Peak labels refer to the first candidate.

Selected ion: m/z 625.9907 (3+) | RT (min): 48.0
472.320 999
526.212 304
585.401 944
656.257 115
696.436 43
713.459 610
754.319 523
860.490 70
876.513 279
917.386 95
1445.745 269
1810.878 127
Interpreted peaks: 472.32 -> y4, 585.40 -> y5 +L, 713.46 -> y6 +Q, 876.51 -> y7 +Y, 1445.75 -> y12, 696.44 -> y6-NH3, 526.21 -> PSPDE internal
Best match: VFPSPDEEVYQLALLR
Confidence: 90%
Modified residues: none | Mass error: -14.7 ppm | Backbone bonds with an ion: 5 of 15 | From protein: Laccase BP76 (A0A0S3AND7) | Termini: one end was not made by the enzyme | Order not fixed by the main ion series: V1-S4, P5-V9, A13-R16

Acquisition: Material from Neocapritermes taracua was analysed. Sample details: material: purified blue laccase BP76 protein; extract: LysC and trypsin digest. The protein sample was treated with trypsin for digestion. Recorded on timsTOF SCP.